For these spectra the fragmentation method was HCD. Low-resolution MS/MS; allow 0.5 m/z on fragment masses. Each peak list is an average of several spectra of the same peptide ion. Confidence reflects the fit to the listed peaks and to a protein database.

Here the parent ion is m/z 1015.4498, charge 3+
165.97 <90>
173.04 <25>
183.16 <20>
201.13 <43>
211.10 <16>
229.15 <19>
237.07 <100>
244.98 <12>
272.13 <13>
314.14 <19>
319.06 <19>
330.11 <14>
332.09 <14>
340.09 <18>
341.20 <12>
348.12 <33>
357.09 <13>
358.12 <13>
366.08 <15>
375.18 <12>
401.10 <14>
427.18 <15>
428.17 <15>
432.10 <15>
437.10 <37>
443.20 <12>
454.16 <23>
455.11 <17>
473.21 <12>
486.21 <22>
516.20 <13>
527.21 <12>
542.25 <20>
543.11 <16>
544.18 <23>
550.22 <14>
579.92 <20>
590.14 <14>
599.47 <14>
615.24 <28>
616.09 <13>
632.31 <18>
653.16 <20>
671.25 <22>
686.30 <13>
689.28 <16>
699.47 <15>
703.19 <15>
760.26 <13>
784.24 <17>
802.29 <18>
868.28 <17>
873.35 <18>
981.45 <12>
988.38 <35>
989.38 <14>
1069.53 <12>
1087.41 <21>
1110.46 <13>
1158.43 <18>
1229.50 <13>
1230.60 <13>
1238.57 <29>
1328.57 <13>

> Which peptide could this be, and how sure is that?
EVEDSELADVAAVSAGNNYEIGNM[+15.9949]IAEAM[+15.9949]
How sure: 99%

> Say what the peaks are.
165.97,y1
201.13,a2
211.10,b2-18
229.15,b2
237.07,y2
330.11,a3
340.09,b3-18
348.12,y3-18
366.08,y3
437.10,y4
473.21,b4
542.25,b5-18
550.22,y5
671.25,b6-18
689.28,b6
699.47,b14-18^2
784.24,b7-18
802.29,b7
868.28,y8
873.35,b8
981.45,y9
988.38,b9
989.38,b9 13C
1087.41,b10
1110.46,y10
1158.43,b11
1229.50,b12
1230.60,b12 13C
1328.57,b13

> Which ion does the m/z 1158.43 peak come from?
The identity of the m/z 1158.43 peak is b11: the first 11 residues (EVEDSELADVA), charge 1+.

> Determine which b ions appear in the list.
b2, b4, b6, b7, b8, b9, b10, b11, b12 and b13.

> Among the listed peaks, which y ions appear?
y1, y2, y3, y4, y5, y8, y9 and y10.

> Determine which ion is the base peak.
The m/z 237.07 peak is y2, meaning the last 2 residues (AM), charge 1+.